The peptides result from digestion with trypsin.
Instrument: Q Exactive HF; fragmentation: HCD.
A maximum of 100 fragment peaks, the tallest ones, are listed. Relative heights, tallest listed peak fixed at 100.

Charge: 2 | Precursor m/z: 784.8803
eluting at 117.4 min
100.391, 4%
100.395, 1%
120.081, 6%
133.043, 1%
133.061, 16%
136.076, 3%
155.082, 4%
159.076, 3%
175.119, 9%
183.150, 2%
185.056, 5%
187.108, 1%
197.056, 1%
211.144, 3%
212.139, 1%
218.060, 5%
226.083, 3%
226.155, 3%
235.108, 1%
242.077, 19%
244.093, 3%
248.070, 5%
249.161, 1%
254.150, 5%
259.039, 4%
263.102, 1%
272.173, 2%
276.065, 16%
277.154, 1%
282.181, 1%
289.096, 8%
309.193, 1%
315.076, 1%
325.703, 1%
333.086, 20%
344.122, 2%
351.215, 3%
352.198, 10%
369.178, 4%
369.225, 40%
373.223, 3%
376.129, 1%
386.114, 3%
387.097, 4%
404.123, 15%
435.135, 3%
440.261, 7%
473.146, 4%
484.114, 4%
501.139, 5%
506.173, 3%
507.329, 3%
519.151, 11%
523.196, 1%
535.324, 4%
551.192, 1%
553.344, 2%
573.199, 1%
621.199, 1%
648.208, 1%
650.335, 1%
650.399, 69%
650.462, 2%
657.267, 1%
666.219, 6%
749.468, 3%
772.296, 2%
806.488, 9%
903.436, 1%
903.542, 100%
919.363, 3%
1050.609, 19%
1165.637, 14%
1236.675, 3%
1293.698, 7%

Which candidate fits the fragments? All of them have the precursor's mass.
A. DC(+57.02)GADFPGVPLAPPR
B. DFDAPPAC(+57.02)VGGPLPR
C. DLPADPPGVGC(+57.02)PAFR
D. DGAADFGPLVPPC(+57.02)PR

(A)
Matched b and y ions by option: 19 for A, 3 for B, 1 for C and 3 for D.

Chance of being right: 0.99
Peak labels:
* 903.542 = y9
* 650.399 = y6
* 369.225 = y3
* 333.086 = b3
* 1050.609 = y10
* 276.065 = b2
* 404.123 = b4
* 1165.637 = y11
* 519.151 = b5
* 352.198 = y3-NH3
* 806.488 = y8
* 175.119 = y1
* 289.096 = int(C(+57.02)GA)
* 1293.698 = y13
* 440.261 = y4
* 120.081 = F immonium
* 666.219 = b6
* 501.139 = b5-H2O
* 218.060 = int(C(+57.02)G)
* 254.150 = int(PGV)
* 248.070 = a2
* 535.324 = int(PGVPLA)
* 155.082 = int(PG)
* 749.468 = y7
* 1236.675 = y12
* 919.363 = b9
* 244.093 = int(GAD)
* 211.144 = int(PL)
* 386.114 = b4-H2O
* 351.215 = y3-H2O
* 272.173 = y2
* 553.344 = y5
* 183.150 = int(PL-CO)
* 282.181 = int(PLA)
* 235.108 = int(DF-CO)
* 133.043 = C(cam) immonium
* 315.076 = b3-H2O
* 376.129 = a4
* 648.208 = b6-H2O
* 263.102 = int(DF)